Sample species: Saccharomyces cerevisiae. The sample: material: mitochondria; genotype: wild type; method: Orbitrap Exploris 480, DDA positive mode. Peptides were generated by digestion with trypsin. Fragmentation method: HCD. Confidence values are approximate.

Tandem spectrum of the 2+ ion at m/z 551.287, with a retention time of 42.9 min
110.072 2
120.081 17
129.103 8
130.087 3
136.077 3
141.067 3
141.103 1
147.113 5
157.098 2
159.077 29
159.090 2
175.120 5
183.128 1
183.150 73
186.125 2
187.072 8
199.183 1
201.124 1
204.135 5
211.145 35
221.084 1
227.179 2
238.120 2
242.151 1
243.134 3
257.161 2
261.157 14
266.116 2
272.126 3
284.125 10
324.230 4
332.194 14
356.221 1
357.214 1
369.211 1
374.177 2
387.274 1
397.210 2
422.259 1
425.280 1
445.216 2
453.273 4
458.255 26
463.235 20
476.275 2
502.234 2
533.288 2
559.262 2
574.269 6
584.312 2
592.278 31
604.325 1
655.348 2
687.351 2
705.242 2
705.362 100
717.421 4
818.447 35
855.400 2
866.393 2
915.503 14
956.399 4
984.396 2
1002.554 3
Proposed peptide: DAPIIEMAGGK, almost certain
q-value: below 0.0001
From protein: Large ribosomal subunit protein bL28m (MRPL24, P36525)
Precursor neutral mass: 1100.559 Da
Residues the ladder does not order: D1-A2
Fragment assignments:
110.072 2 ?
120.081 17 ?
129.103 8 y1-H2O
130.087 3 y1-NH3
136.077 3 ?
141.067 3 ?
141.103 1 ?
147.113 5 y1
157.098 2 ?
159.077 29 a2
159.090 2 ?
175.120 5 ?
183.128 1 ?
183.150 73 int. PI-CO
186.125 2 y2-H2O
187.072 8 b2
199.183 1 int. II-CO
201.124 1 ?
204.135 5 y2
211.145 35 int. PI
221.084 1 ?
227.179 2 int. II
238.120 2 ?
242.151 1 ?
243.134 3 int. IE
257.161 2 ?
261.157 14 y3
266.116 2 b3-H2O
272.126 3 ?
284.125 10 b3
324.230 4 int. PII
332.194 14 y4
356.221 1 int. IIE
357.214 1 ?
369.211 1 ?
374.177 2 int. IEM
387.274 1 ?
397.210 2 b4
422.259 1 ?
425.280 1 ?
445.216 2 int. IEMA
453.273 4 int. PIIE
458.255 26 y9++
463.235 20 y5
476.275 2 ?
502.234 2 ?
533.288 2 ?
559.262 2 ?
574.269 6 y6-H2O
584.312 2 int. PIIEM
592.278 31 y6
604.325 1 ?
655.348 2 int. PIIEMA
687.351 2 y7-H2O
705.242 2 ?
705.362 100 y7
717.421 4 ?
818.447 35 y8
855.400 2 ?
866.393 2 ?
915.503 14 y9
956.399 4 ?
984.396 2 ?
1002.554 3 ?